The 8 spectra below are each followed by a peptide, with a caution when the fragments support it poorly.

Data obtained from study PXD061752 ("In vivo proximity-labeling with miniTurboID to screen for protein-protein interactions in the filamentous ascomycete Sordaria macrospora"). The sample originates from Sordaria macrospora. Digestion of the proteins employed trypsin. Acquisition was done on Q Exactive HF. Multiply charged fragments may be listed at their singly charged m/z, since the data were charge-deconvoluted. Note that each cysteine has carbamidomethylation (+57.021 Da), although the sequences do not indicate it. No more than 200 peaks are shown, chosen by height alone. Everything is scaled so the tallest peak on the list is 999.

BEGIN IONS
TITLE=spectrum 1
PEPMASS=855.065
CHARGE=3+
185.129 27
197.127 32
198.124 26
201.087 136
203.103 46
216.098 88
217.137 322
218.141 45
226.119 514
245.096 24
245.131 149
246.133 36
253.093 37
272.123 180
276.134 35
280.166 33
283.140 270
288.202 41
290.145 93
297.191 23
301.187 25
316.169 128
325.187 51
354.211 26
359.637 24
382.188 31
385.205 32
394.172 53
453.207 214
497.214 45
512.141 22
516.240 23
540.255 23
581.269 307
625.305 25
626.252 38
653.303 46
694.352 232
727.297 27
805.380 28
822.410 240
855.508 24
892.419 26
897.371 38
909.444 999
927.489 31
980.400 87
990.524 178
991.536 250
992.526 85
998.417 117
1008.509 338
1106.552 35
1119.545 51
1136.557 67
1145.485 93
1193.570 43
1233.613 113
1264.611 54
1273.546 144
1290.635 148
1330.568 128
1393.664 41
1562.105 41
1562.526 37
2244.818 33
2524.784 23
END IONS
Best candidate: VGDPFHDETFQGPQVSQLQYDR
Probability: 0.99
Peak annotations:
198.124,int. PQ-CO
216.098,int. SQ
226.119,int. PQ
253.093,int. HD
272.123,b3
276.134,int. FQ
283.140,int. QGP
290.145,y2
325.187,int. PQV
382.188,int. PFH
453.207,y3
497.214,int. DPFH
516.240,b5
581.269,y4
625.305,a6
626.252,int. PFHDE
653.303,b6
694.352,y5
805.380,y6-NH3
822.410,y6
892.419,y7-NH3
897.371,b8
909.444,y7
980.400,b9-H2O
998.417,b9
1008.509,y8
1119.545,y9-NH3
1136.557,y9
1145.485,b10
1233.613,y10
1273.546,b11
1290.635,y11
1330.568,b12

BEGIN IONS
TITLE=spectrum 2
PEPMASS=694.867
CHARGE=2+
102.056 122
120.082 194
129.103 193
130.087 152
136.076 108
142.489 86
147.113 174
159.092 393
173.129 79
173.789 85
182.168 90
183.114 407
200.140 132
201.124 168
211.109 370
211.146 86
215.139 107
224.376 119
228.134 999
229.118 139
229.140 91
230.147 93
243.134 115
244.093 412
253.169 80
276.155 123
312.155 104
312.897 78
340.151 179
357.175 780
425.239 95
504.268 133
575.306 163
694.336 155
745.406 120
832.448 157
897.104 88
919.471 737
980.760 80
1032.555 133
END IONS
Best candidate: LNELSSAVADLEK
Probability: 0.99
Peak annotations:
102.056,Imm-E
129.103,y1-H2O
130.087,y1-NH3
147.113,y1
173.129,int. LS-CO
183.114,int. LS-H2O
200.140,a2
201.124,int. LS
211.109,b2-NH3
215.139,int. EL-CO
228.134,b2
229.118,int. DL
229.140,b2 isotope
243.134,int. EL
244.093,int. NE
276.155,y2
340.151,b3-NH3
357.175,b3
504.268,y4
575.306,y5
745.406,y7
832.448,y8
919.471,y9
1032.555,y10

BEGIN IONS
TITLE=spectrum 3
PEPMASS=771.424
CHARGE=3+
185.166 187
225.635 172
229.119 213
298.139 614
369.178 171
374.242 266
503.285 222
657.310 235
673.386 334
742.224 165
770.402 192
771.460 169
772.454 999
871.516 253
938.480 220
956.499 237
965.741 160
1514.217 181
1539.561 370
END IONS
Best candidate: LPTESEISVVIDSAVVAVENLK
Probability: 0.90
Peak annotations:
229.119,int. ID
374.242,y3
503.285,y4
657.310,b6
673.386,y6
871.516,y8
938.480,b9-H2O
956.499,b9

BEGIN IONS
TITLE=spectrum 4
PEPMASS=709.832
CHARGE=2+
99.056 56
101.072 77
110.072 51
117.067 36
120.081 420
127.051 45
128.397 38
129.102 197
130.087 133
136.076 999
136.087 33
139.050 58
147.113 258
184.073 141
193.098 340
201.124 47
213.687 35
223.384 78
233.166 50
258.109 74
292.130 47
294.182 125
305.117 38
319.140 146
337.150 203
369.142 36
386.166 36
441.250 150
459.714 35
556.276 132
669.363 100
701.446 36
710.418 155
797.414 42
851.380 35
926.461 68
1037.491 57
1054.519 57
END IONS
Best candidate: GSGYQEQIDFFK
Probability: 0.99
Peak annotations:
101.072,Imm-Q
117.067,a2
120.081,Imm-F
127.051,b2-H2O
129.102,y1-H2O
130.087,y1-NH3
136.076,Imm-Y
147.113,y1
184.073,b3-H2O
258.109,int. QE
292.130,int. YQ
294.182,y2
386.166,int. QEQ
441.250,y3
556.276,y4
669.363,y5
797.414,y6
926.461,y7
1037.491,y8-NH3
1054.519,y8

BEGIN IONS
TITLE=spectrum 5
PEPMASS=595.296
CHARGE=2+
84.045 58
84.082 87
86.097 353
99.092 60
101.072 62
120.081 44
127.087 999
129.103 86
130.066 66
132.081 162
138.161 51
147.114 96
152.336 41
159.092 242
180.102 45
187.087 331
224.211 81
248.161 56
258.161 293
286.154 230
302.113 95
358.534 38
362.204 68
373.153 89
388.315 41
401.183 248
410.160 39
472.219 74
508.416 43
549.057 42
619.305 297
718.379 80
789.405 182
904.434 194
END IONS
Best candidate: VWDAVGAENTK
Probability: 0.99
Peak annotations:
84.045,Imm-E-H2O
84.082,Imm-K-NH3
129.103,y1-H2O
147.114,y1
159.092,Imm-W
248.161,y2
258.161,a2
286.154,b2
302.113,int. WD
362.204,y3
373.153,int. WDA
401.183,b3
472.219,b4
619.305,y6
718.379,y7
789.405,y8
904.434,y9

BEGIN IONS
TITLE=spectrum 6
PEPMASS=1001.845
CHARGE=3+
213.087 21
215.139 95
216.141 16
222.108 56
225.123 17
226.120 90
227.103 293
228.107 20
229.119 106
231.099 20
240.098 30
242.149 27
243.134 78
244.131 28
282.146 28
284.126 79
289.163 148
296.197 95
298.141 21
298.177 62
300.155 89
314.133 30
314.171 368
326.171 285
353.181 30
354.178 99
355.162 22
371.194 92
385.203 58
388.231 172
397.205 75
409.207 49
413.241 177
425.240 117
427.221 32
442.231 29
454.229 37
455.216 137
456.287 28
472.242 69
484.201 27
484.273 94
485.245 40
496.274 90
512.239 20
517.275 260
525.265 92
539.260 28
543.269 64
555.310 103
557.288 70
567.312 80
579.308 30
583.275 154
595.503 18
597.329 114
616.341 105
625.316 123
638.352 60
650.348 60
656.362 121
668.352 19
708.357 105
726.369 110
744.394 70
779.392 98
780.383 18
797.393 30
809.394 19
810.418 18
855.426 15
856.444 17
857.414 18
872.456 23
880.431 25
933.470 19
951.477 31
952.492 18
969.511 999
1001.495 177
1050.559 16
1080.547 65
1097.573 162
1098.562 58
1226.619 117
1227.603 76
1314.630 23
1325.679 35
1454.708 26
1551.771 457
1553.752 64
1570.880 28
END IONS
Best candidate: AIEVAATPVVEAETAPEVEQPQQVEVNR
Probability: 0.99
Peak annotations:
213.087,int. ET-H2O
215.139,int. IE-CO
216.141,int. IE-CO isotope
225.123,int. IE-H2O
226.120,int. QP
227.103,int. PE
228.107,int. PE isotope
229.119,int. EV
231.099,int. ET
242.149,int. VAA
243.134,int. IE
244.131,int. AAT
289.163,y2
296.197,int. PVV
298.141,int. APE
298.177,int. TPV
300.155,y5-NH3++
314.171,b3
326.171,int. PEV
354.178,int. QPQ
355.162,int. EQP
371.194,int. EVAA
388.231,y3
397.205,int. APEV
413.241,b4
425.240,int. PVVE
442.231,int. VEVN
454.229,int. VEQP
455.216,int. PEVE
484.273,b5
496.274,int. PVVEA
517.275,y4
555.310,b6
583.275,int. PEVEQ
616.341,y5
625.316,int. PVVEAE
638.352,b7-H2O
656.362,b7
744.394,y6
855.426,y7-NH3
872.456,y7
969.511,y8
1080.547,y9-NH3
1097.573,y9
1226.619,y10
1325.679,y11
1454.708,y12
1551.771,y13

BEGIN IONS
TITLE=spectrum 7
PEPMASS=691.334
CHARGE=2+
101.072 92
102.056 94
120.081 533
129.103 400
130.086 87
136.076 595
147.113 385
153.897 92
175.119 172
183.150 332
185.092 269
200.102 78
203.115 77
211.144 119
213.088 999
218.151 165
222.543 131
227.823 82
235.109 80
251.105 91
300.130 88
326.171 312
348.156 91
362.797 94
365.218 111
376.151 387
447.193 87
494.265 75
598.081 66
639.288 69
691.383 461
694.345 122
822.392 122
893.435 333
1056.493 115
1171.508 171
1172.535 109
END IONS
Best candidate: LPDYAQAEEFAK
Probability: 0.99
Peak annotations:
101.072,Imm-Q
102.056,Imm-E
120.081,Imm-F
129.103,y1-H2O
130.086,y1-NH3
136.076,Imm-Y
147.113,y1
183.150,a2
185.092,int. PD-CO
200.102,int. AQ
211.144,b2
213.088,int. PD
218.151,y2
235.109,int. YA
326.171,b3
348.156,int. EFA
365.218,y3
376.151,int. PDY
494.265,y4
694.345,y6
822.392,y7
893.435,y8
1056.493,y9
1171.508,y10

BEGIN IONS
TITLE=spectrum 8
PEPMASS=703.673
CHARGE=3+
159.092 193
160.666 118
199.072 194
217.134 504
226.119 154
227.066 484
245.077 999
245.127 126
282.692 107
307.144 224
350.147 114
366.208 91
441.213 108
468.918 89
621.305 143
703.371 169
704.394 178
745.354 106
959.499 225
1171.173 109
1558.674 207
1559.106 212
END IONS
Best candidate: EDIPFPDHAGAPQISNLCK
Probability: 0.60
Peak annotations:
217.134,int. PF-CO
226.119,int. PQ
227.066,b2-H2O
245.077,b2
245.127,int. PF
307.144,y2
350.147,int. PDH
621.305,y5
745.354,y14-H2O++
959.499,y8